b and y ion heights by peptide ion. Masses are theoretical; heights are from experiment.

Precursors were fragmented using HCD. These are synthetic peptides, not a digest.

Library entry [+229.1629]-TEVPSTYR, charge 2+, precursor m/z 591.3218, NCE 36
175.1190 440 y1
331.2179 140 b1
338.1823 100 y2
460.2605 599 b2
559.3289 999 b3
623.3148 430 y5
722.3832 420 y6
743.4137 300 b5
844.4614 350 b6
851.4258 300 y7

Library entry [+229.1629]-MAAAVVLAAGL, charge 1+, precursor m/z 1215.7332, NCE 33
260.1605 10 y3
361.2107 100 b1
432.2478 160 b2
503.2849 270 b3
574.3220 719 b4
673.3904 999 b5
772.4589 909 b6
885.5429 569 b7
956.5800 380 b8
1027.6172 150 b9
1084.6387 60 b10

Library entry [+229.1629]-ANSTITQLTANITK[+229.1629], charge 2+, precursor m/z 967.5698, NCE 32
301.2073 400 b1
376.2757 819 y1
415.2502 340 b2
477.3234 879 y2
502.2823 300 b3
590.4075 310 y3
603.3300 739 b4
704.4504 470 y4
716.4140 779 b5
775.4875 440 y5
817.4617 420 b6
876.5352 739 y6
945.5203 999 b7
989.6193 390 y7
1058.6044 470 b8
1117.6779 240 y8
1159.6520 250 b9
1218.7255 549 y9
1230.6891 140 b10
1331.8096 160 y10
1344.7321 220 b11
1432.8573 90 y11
1457.8162 160 b12
1519.8893 90 y12
1558.8638 90 b13
1633.9323 100 y13

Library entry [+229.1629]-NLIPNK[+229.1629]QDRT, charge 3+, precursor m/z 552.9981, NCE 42
120.0655 30 y1
276.1666 330 y2
344.2131 549 b1
391.1936 20 y3
457.2972 999 b2
544.3065 230 y7^2
569.8711 90 b6^2
570.3813 579 b3
600.8485 80 y8^2
633.9003 30 b7^2
691.4138 210 b8^2
781.4769 30 b5
876.5101 20 y5
990.5530 20 y6
1087.6057 430 y7
1200.6898 40 y8

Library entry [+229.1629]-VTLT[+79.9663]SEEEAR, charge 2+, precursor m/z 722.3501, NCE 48
175.1190 999 y1
246.1561 909 y2
329.2386 619 b1
375.1987 230 y3
430.2863 559 b2
504.2412 190 y4
543.3704 140 b3
633.2839 30 y5
720.3159 90 y6
811.4164 10 b5

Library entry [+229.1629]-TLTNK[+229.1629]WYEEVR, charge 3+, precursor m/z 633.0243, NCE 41
175.1190 879 y1
274.1874 999 y2
331.2179 310 b1
403.2299 220 y3
444.3019 230 b2
508.8289 480 b5^2
532.2725 80 y4
545.3496 120 b3
601.8685 250 b6^2
619.8402 70 y7^2
659.3926 140 b4
683.4002 160 b7^2
695.3359 150 y5
747.9215 220 b8^2
783.9275 40 y10^2
812.4427 90 b9^2
861.9770 80 b10^2
881.4152 170 y6

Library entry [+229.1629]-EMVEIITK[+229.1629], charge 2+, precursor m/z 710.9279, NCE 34
359.2128 810 b1
376.2757 648 y1
477.3234 675 y2
490.2533 675 b2
589.3217 621 b3
590.4075 648 y3
703.4915 540 y4
718.3643 999 b4
831.4484 837 b5
832.5341 675 y5
931.6025 351 y6
944.5324 621 b6
1045.5801 270 b7
1062.6431 594 y7

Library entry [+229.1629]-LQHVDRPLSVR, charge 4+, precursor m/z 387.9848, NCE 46
175.1190 779 y1
274.1874 100 y2
286.1818 60 y5^2
304.6895 60 b3^2
343.2543 999 b1
361.2194 300 y3
364.2323 170 y6^2
411.7372 30 b5^2
421.7458 40 y7^2
471.3128 519 b2
474.3035 190 y4
571.3562 420 y5
608.3718 70 b3